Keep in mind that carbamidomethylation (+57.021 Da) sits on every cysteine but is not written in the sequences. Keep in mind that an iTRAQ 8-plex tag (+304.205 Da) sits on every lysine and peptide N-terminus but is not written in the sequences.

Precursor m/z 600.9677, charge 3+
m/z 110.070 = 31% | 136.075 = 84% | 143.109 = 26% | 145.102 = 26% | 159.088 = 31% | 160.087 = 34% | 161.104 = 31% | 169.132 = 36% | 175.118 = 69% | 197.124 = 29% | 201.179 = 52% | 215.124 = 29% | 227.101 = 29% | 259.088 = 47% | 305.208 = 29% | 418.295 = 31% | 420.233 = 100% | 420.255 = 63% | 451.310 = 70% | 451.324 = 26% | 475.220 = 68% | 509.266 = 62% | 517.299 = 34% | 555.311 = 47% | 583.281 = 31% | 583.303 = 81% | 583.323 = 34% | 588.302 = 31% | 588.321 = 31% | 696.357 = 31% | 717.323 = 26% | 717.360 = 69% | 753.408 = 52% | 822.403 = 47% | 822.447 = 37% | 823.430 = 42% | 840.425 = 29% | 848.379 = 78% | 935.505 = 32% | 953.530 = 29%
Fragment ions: b1 at 420.233; Imm-Y at 136.075; b2 at 583.303; y7 at 848.379; y6 at 717.360; y1 at 175.118; y4 at 475.220; b4 at 753.408; a2 at 555.311; b6-H2O at 935.505; y5 at 588.302; b6 at 953.530; whole tag at 305.208; b5 at 840.425
Proposed sequence: DYIGSLMELGQDR 99%
Modified residues: only the fixed ones
Molecular formula: C70[13C]7H125N20[15N]O26S
Theoretical neutral mass: 1799.9031 Da
Intensity explained: 45%
Cleavages seen: 9 of 12
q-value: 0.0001
Precursor neutral mass: 1799.881 Da

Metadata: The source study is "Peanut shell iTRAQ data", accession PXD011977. This sample is of Arachis hypogaea origin. Sample conditions: run type: fraction series; material: shell; extract: high-pH reversed-phase peptide fraction; itraq channels: mixed treatment conditions. Protease used: trypsin. Instrument | TripleTOF 5600.